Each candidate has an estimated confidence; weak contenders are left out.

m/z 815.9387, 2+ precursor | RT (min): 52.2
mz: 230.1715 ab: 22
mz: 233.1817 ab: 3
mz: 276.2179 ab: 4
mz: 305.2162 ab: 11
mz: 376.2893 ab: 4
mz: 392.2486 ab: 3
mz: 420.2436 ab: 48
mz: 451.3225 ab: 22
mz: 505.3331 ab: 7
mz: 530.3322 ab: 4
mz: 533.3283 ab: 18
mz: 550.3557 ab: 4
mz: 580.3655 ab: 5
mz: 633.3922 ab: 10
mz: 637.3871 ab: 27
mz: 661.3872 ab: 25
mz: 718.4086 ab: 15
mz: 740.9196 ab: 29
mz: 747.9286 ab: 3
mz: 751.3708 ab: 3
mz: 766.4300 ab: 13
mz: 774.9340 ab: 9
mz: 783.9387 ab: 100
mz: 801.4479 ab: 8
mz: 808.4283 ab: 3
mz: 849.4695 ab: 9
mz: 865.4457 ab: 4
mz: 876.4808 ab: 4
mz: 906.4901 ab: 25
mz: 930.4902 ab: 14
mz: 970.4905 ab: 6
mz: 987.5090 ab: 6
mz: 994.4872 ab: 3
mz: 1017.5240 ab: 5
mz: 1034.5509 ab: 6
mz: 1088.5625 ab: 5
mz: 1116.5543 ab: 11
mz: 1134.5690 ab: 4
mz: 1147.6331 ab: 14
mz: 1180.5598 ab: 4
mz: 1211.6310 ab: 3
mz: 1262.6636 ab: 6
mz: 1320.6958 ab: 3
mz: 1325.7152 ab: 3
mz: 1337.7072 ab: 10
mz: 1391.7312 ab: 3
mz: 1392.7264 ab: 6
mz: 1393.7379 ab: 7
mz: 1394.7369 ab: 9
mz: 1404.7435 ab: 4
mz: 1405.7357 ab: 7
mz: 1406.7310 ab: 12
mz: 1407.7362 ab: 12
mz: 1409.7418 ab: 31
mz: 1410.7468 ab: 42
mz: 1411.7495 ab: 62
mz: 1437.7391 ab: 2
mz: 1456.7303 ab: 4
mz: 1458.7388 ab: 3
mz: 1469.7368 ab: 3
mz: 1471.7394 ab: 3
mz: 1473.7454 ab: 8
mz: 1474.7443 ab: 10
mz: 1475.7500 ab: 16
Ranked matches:
1) [TMTpro]-DLQGM[Oxidation]EGEK[TMTpro] | near certain
Modifications: a TMTpro tag on the N-terminus, oxidation on M5 and a TMTpro tag on K9 | Calculated monoisotopic mass: 1629.8529 Da | Precursor mass error: +6.1 ppm | Explained intensity: 53% | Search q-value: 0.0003 | Taxon: Mus musculus | Measured neutral mass: 1629.863 Da | Stretches of unproven order: none
Interpreted peaks:
305.2162  intact tag
392.2486  a1
420.2436  b1
451.3225  y1
505.3331  a2
533.3283  b2
580.3655  y2
633.3922  a3
637.3871  y3
661.3872  b3
718.4086  b4
766.4300  y4
783.9387  precursor-CH4SO++
801.4479  b5-CH4SO
849.4695  y5-CH4SO
865.4457  b5
906.4901  y6-CH4SO
930.4902  b6-CH4SO
970.4905  y6
987.5090  b7-CH4SO
994.4872  b6
1034.5509  y7-CH4SO
1116.5543  b8-CH4SO
1147.6331  y8-CH4SO
1180.5598  b8
1211.6310  y8

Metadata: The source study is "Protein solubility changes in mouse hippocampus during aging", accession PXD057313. Species sampled: Mus musculus. Experimental condition: run type: fraction series; material: hippocampus; fraction: 27. Proteolytic enzyme: trypsin. Fragmentation by HCD; spectra measured on Orbitrap Exploris 480.